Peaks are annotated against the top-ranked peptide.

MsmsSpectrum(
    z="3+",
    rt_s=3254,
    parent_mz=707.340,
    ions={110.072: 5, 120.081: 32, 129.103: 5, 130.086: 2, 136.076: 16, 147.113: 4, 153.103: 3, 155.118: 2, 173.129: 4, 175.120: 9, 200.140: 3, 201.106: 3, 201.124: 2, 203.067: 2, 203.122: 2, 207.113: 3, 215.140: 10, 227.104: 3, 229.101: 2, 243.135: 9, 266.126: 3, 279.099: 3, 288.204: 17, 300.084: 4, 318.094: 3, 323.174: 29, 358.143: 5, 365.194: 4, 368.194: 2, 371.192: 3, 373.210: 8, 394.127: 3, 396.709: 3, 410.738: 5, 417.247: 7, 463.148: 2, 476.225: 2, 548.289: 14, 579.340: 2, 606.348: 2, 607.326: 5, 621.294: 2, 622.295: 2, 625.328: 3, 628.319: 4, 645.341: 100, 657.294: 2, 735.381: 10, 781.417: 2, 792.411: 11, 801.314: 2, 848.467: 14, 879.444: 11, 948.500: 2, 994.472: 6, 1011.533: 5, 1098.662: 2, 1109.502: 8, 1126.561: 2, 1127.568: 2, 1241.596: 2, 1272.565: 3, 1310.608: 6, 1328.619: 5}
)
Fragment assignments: 110.072 -> H immonium, 120.081 -> F immonium, 136.076 -> Y immonium, 175.120 -> y1, 201.106 -> internal PM-CO, 203.067 -> internal DS, 215.140 -> a2, 229.101 -> internal PM, 243.135 -> b2, 266.126 -> internal HQ, 279.099 -> internal YD, 288.204 -> y2, 300.084 -> internal DDS-H2O, 318.094 -> internal DDS, 323.174 -> y5++, 358.143 -> internal PME, 365.194 -> internal QVH, 368.194 -> b6++, 371.192 -> b3, 394.127 -> internal YDD, 396.709 -> y6++, 417.247 -> y3, 548.289 -> y4, 607.326 -> b5, 621.294 -> b10++, 628.319 -> y5-NH3, 645.341 -> y5, 735.381 -> b6, 792.411 -> y6, 848.467 -> b7, 879.444 -> y7, 994.472 -> y8, 1011.533 -> b8, 1109.502 -> y9, 1126.561 -> b9, 1127.568 -> b9 isotope, 1241.596 -> b10, 1272.565 -> y10, 1310.608 -> b11-H2O, 1328.619 -> b11
Peptide: LEQVHQLYDDSFPMEIR (prob. 90%)
PTMs: none
Calculated monoisotopic mass: 2119.0044 Da
Backbone bonds with an ion: 14 of 16
From protein: Signal transducer and activator of transcription 1-alpha/beta (STAT1, P42224)
Location: 15-31
Observed mass: 2118.998 Da
Residues whose order the peaks leave open: L1-E2, V4-H5

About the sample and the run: Sample source (organism): Homo sapiens. How were the ions fragmented? By HCD.